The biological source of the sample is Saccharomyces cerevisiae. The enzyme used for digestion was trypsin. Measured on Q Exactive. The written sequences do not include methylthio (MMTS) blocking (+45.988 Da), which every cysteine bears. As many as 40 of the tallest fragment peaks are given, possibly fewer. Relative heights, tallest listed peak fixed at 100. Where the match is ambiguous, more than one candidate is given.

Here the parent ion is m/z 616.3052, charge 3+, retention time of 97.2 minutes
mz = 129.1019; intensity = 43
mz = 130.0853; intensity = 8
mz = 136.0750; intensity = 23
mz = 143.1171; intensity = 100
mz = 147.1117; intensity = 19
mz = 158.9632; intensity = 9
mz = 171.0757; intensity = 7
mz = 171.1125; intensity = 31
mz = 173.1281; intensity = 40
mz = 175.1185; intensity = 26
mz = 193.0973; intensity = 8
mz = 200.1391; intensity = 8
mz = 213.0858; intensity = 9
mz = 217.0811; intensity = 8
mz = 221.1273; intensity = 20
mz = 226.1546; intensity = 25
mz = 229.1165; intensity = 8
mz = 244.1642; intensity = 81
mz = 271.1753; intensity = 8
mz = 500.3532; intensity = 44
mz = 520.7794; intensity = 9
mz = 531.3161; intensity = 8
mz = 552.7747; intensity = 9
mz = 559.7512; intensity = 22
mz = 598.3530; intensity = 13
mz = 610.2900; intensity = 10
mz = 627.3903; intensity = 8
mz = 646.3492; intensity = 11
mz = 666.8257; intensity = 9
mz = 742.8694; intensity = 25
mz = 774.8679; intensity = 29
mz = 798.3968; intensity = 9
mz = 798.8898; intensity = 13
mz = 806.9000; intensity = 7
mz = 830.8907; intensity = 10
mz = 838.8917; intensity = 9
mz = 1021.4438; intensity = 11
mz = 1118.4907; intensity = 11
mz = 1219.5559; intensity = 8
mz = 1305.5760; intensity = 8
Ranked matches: {"AVQSELDWM(ox)ERELPK": 0.99}
Molecular formula: C80H127N21O27S
Calculated monoisotopic mass: 1845.8931 Da
Precursor error: +0.4 ppm
Bond coverage: 7 of 14
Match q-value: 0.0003
Species: Saccharomyces cerevisiae
Precursor neutral mass: 1845.894 Da
Matched peaks: 129.10 = y1-H2O | 130.09 = y1-NH3 | 143.12 = a2 | 147.11 = y1 | 171.11 = b2 | 217.08 = int SE | 226.15 = y2-H2O | 229.12 = int LD | 244.16 = y2 | 271.18 = a3 | 520.78 = y8-CH4SO^2+ | 552.77 = y8^2+ | 610.29 = y9^2+ | 666.83 = y10^2+ | 742.87 = y12-CH4SO^2+ | 774.87 = y12^2+ | 806.90 = y13-CH4SO^2+ | 838.89 = y13^2+ | 1219.56 = y9